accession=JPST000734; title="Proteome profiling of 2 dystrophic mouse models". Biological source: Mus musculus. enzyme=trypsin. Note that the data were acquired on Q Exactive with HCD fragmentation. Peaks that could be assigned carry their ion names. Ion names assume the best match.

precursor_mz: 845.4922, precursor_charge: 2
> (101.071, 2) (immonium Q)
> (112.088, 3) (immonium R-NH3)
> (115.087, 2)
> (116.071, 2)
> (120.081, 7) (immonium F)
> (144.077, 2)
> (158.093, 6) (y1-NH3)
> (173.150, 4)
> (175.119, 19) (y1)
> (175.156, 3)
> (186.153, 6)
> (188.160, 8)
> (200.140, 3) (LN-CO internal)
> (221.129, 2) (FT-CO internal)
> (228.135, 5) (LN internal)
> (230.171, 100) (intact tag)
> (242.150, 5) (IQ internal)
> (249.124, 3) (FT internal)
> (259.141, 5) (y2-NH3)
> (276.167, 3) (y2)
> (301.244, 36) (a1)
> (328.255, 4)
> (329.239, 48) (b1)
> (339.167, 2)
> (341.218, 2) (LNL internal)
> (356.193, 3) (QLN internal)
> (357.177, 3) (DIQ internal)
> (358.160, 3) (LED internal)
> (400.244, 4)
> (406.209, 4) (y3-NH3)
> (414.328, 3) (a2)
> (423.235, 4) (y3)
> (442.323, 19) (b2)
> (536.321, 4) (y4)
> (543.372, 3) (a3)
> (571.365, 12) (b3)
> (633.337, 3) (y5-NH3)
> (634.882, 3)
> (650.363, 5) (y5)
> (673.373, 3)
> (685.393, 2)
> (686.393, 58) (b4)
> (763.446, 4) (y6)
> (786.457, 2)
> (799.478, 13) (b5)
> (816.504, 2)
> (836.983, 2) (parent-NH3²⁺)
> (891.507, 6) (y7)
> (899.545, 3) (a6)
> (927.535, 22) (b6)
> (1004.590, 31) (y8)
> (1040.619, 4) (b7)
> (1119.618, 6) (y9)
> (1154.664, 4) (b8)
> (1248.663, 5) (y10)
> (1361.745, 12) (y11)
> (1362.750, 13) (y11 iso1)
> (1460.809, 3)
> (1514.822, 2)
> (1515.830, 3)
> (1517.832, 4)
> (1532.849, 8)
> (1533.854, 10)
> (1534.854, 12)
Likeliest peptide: [TMT6plex]-VLEDIQLNLFTR
How sure: confident
Next best: none found
Mods: a TMT 6/10/11-plex tag on the N-terminus
Precursor error: +2.0 ppm
Matched intensity: 84%
Bond coverage: 11 of 11
Measured neutral mass: 1688.970 Da